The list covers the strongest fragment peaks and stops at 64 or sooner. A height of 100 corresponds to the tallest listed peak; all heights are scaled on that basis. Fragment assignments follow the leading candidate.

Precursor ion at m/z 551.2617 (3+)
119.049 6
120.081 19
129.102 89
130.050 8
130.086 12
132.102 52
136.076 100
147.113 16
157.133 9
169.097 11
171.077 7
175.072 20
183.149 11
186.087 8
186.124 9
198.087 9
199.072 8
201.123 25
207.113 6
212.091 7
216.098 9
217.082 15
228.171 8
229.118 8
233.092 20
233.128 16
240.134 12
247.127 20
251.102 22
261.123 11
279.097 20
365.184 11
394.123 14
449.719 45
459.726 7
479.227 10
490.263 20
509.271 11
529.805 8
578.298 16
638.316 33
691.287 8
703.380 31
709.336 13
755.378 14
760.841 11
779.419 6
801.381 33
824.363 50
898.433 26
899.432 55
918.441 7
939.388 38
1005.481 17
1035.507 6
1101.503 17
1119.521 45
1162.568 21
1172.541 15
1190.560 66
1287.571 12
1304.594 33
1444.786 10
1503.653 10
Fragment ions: 136.076 [imm(Y)]; 1190.560 [b10]; 132.102 [y1]; 1119.521 [b9]; 1304.594 [b11]; 1162.568 [a10]; 490.263 [b4]; 247.127 [y2]; 120.081 [imm(F)]; 1005.481 [b8]; 1101.503 [b9-H2O]; 1172.541 [b10-H2O]; 755.378 [b6]; 1287.571 [b11-NH3]; 760.841 [b13²⁺]; 1503.653 [b13-NH3]; 228.171 [b2]; 229.118 [y2-H2O]; 918.441 [b7]; 459.726 [b7²⁺]
Potential peptides:
  KVFDQHYSNANTDI - 0.99
PTMs: none
Intensity explained: 38%
Bonds covered: 10 of 13
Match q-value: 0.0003
Source protein: Succinate--CoA ligase [ADP/GDP-forming] subunit alpha, mitochondrial (NEMVEDRAFT_v1g246109, A7SLY9)
Location: 318-331
Taxon: Nematostella vectensis
Measured neutral mass: 1650.763 Da
Stretches of unproven order: K1-V2, F3-D4, Q5-H6

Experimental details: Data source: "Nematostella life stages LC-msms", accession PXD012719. The sample was sourced from Nematostella vectensis. Peptides were generated by digestion with trypsin. The instrument was Q Exactive. The peak lists were processed by MaxQuant, which moves fragments of known charge to their 1+ m/z.